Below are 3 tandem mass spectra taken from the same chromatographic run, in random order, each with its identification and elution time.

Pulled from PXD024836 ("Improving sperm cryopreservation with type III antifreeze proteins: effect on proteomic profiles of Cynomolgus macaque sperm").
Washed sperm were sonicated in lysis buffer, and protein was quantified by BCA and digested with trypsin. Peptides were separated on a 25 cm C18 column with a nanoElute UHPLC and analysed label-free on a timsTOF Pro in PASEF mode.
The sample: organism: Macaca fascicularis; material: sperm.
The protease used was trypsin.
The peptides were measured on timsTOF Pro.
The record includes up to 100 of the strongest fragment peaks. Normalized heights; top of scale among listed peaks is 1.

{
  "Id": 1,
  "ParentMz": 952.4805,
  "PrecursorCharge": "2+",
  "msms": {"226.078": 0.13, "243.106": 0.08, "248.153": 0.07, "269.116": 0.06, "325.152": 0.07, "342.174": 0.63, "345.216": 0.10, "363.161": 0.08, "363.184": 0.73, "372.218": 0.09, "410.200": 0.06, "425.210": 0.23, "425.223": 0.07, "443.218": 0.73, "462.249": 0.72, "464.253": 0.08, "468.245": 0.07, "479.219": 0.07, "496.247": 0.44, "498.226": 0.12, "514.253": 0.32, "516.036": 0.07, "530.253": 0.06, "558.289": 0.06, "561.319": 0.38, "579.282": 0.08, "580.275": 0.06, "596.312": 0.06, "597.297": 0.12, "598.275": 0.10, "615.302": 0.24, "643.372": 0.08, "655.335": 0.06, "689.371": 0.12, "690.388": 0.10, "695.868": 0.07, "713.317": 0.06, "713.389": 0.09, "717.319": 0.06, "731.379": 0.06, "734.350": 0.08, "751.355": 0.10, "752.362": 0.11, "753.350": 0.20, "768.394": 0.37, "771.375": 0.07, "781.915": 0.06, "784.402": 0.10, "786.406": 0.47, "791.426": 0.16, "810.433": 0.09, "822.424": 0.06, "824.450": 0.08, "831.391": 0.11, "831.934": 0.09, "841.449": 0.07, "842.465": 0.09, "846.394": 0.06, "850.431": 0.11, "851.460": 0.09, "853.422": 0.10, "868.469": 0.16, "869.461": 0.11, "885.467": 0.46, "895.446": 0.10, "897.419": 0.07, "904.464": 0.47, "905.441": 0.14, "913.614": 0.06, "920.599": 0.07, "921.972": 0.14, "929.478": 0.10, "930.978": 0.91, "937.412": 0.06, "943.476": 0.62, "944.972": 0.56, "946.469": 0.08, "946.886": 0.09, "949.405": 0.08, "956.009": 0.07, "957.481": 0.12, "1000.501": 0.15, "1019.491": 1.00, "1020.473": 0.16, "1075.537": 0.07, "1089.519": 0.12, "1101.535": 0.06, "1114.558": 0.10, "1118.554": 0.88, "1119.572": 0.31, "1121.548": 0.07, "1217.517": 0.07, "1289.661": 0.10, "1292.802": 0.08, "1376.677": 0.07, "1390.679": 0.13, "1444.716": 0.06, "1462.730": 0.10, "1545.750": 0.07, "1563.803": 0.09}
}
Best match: NQVTATK[Carbamyl]VDGGTQVVDTK
Chance of being right: 90%
Also possible: none close
Peak annotations: 248.153 y2; 363.184 y3; 462.249 y4; 561.319 y5; 689.371 y6; 904.464 y9; 1019.491 y10; 1118.554 y11; 1289.661 y12; 1390.679 y13; 695.868 y13 2+; 731.379 y14 2+; 781.915 y15 2+; 895.446 y17 2+; 243.106 b2; 342.174 b3; 443.218 b4; 514.253 b5; 615.302 b6; 786.406 b7; 885.467 b8; 1000.501 b9; 1114.558 b11; 1101.535 y11-NH3; 1444.716 y14-NH3; 1545.750 y15-NH3; 822.424 y16-H2O 2+; 226.078 b2-NH3; 325.152 b3-NH3; 425.210 b4-H2O; 496.247 b5-H2O; 597.297 b6-H2O; 598.275 b6-NH3; 768.394 b7-H2O; 943.476 prec-H2O 2+; 372.218 internal TK[Carbamyl]V
tR = 20.6 min

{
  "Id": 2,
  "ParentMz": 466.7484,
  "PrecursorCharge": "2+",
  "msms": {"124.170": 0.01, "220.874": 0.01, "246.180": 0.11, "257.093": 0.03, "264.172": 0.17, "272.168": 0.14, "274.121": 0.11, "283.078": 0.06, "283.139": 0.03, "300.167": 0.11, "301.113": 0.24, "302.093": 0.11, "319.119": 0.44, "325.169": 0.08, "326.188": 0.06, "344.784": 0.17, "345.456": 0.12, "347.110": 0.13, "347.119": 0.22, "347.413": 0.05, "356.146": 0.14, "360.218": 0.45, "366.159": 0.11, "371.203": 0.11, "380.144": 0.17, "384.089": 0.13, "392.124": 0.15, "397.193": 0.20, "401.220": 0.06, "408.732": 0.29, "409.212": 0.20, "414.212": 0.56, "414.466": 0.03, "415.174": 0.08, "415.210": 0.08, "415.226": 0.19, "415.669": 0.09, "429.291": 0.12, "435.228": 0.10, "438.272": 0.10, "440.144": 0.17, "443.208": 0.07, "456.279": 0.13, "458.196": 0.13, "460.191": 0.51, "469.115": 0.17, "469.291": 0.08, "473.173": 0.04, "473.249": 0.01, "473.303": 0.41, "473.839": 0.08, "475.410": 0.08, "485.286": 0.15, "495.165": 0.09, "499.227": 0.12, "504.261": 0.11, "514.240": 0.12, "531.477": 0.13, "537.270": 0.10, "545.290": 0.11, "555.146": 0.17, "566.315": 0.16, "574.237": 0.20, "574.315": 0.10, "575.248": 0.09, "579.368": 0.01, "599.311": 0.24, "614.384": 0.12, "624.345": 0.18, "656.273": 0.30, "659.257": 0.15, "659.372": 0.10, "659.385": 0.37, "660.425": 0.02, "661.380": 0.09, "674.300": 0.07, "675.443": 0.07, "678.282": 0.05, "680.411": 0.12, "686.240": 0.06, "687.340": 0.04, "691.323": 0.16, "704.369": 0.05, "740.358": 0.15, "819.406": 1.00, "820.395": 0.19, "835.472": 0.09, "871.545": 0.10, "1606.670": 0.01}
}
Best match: IC[Carbamidomethyl]WINVK
Chance of being right: 98%
Also possible: none close
Peak annotations: 246.180 y2; 360.218 y3; 473.303 y4; 659.385 y5; 819.406 y6; 274.121 b2; 460.191 b3; 687.340 b5; 456.279 y4-NH3; 414.212 internal WIN; 574.237 internal C[Carbamidomethyl]WIN
tR = 32.2 min

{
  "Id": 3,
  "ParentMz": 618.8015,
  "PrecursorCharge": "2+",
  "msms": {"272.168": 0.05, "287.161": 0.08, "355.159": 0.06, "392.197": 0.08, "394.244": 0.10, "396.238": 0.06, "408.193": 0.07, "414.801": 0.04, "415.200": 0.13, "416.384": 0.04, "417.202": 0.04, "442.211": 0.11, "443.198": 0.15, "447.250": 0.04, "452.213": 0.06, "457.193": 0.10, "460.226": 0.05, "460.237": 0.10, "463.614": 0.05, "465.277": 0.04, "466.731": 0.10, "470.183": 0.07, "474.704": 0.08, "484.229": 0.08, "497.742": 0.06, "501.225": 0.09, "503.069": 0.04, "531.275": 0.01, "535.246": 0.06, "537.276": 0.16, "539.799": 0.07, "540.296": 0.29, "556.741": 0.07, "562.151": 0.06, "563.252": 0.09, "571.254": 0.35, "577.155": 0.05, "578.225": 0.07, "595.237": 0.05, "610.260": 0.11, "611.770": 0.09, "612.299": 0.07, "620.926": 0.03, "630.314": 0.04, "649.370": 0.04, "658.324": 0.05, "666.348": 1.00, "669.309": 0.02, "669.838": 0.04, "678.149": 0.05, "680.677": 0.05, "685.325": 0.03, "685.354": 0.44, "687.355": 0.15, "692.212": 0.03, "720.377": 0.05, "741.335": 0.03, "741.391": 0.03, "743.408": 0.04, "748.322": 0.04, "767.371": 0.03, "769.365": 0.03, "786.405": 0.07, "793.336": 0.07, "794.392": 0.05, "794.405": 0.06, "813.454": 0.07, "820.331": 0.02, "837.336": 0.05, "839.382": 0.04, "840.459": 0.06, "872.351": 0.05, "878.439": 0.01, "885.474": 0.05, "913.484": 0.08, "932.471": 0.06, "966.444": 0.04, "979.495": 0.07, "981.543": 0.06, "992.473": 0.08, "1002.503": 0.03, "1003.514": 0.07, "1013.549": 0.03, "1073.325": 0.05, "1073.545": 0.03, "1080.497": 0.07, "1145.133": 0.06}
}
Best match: YAAHQPPEAPR
Chance of being right: 95%
Also possible: none close
Peak annotations: 272.168 y2; 666.348 y6; 794.405 y7; 1002.503 y9; 1073.545 y10; 537.276 y10 2+; 443.198 b4; 571.254 b5; 474.704 b9-NH3 2+; 415.200 a4; 408.193 internal AAHQ; 460.226 internal HQPP
tR = 7.8 min